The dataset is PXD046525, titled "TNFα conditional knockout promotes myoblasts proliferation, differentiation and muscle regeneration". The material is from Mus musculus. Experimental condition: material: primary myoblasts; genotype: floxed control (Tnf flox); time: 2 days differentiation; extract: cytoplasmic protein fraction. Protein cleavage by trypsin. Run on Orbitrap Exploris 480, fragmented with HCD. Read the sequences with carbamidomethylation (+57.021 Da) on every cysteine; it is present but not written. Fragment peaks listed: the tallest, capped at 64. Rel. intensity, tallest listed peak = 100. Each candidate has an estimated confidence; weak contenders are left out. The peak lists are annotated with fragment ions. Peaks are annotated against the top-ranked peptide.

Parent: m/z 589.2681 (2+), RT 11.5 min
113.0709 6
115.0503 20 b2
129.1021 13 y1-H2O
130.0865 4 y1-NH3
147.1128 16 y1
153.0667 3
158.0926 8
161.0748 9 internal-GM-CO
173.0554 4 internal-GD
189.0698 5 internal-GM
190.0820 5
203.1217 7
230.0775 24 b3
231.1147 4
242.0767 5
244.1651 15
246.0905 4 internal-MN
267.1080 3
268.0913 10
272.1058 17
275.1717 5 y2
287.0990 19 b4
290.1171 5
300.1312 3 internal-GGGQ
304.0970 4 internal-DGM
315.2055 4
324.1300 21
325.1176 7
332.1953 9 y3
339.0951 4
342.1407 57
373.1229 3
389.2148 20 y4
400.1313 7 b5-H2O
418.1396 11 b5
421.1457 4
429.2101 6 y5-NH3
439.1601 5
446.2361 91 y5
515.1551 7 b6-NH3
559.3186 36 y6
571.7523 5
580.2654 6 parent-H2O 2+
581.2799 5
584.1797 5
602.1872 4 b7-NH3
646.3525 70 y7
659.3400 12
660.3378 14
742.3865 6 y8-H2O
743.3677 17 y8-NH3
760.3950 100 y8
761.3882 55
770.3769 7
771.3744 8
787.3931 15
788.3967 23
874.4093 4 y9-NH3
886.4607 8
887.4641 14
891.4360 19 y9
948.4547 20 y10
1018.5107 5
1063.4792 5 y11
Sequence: GGDGMNSIGGGQK
How sure: near certain
Runners-up: -
Modifications: none; Formula: C45H76N16O19S; Mass error: +2.0 ppm; Bond coverage: 11 of 12; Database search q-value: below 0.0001; Protein: Procollagen-lysine,2-oxoglutarate 5-dioxygenase 2 (Plod2, Q9R0B9); Position in protein: 77-89; Neutral mass: 1176.522 Da; Residues the ladder does not order: none
Further peaks fit a co-eluting peptide: ASMVQSQEAPK, charge 2, m/z 588.29; its peaks: y2 244.17, b3 290.12, y3 315.21, y6 659.34, y7 787.39, y8 886.46